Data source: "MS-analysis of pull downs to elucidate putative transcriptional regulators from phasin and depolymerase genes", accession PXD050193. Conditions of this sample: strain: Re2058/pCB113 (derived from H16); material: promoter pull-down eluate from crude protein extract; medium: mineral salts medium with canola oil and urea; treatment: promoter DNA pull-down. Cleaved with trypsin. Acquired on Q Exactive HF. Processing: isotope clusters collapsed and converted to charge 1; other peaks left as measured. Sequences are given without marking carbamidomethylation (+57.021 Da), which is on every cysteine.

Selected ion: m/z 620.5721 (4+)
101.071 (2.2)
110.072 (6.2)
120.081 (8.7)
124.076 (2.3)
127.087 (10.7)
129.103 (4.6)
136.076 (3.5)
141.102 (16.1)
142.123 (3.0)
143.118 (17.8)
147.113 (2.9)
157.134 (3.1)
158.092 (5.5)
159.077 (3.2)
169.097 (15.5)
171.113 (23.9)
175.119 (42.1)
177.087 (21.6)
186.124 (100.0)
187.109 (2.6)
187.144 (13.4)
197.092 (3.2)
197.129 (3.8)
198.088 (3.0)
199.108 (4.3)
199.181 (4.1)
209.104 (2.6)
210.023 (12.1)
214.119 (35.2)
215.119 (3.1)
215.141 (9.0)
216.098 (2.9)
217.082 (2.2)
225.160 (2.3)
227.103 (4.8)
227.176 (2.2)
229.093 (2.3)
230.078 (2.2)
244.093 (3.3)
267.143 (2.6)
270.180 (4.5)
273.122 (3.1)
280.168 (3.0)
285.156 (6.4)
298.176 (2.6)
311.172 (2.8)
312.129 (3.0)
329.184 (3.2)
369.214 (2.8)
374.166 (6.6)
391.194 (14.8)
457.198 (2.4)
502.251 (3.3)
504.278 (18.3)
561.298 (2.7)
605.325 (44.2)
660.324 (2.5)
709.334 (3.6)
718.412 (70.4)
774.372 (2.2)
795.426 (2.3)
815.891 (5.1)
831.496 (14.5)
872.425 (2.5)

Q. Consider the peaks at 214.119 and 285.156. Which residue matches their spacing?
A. A residue mass of 71.037, that of alanine (A), matches the observed gap of 71.037.

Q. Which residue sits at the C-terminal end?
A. R (arginine).

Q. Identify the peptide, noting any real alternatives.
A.
  NVADGIAHVHASFNNTIITITDR	0.99

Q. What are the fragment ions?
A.
* 186.124 = a2
* 718.412 = y6
* 605.325 = y5
* 175.119 = y1
* 214.119 = b2
* 171.113 = internal-VA
* 504.278 = y4
* 143.118 = internal-VA-CO
* 391.194 = y3
* 831.496 = y7
* 187.144 = internal-TI-CO
* 215.141 = internal-TI
* 120.081 = immonium F
* 374.166 = y3-NH3
* 285.156 = b3
* 110.072 = immonium H
* 158.092 = y1-NH3
* 815.891 = b16-H2O^2+
* 199.181 = internal-II-CO
* 197.129 = internal-TI-H2O
* 244.093 = internal-ADG
* 329.184 = internal-NTI
* 159.077 = internal-AS
* 197.092 = b2-NH3
* 273.122 = y2-NH3
* 198.088 = internal-NT-H2O
* 216.098 = internal-NT
* 311.172 = internal-NTI-H2O
* 267.143 = b3-H2O
* 209.104 = internal-AH
* 872.425 = b17-H2O^2+
* 660.324 = b13^2+
* 229.093 = internal-NN
* 227.176 = internal-II
* 774.372 = b15^2+
* 217.082 = internal-TD